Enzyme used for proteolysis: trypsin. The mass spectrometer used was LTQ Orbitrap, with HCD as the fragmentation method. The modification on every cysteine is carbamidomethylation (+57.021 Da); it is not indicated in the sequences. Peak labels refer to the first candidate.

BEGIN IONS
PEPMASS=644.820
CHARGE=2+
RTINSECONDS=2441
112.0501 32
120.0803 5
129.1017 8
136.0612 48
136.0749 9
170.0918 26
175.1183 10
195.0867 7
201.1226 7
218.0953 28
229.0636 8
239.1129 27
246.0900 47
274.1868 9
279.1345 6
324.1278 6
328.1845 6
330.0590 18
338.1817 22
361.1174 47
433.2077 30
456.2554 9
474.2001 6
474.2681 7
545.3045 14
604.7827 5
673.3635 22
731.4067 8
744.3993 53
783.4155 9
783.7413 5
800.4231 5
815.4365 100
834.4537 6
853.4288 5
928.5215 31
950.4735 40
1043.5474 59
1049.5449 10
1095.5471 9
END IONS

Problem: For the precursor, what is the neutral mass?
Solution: Evaluating 2 × (m/z − 1.00728) gives 1287.625 Da.

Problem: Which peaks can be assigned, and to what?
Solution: 175.1183 (y1) | 218.0953 (a2) | 229.0636 (b2-NH3) | 246.0900 (b2) | 274.1868 (y2) | 361.1174 (b3) | 456.2554 (y4-H2O) | 474.2001 (b4) | 474.2681 (y4) | 545.3045 (y5) | 673.3635 (y6) | 744.3993 (y7) | 815.4365 (y8) | 928.5215 (y9) | 1043.5474 (y10)

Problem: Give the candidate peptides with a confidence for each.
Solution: NMDIAAQAAEVR [99%]

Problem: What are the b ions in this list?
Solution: b2, b3 and b4.

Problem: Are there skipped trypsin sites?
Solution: None.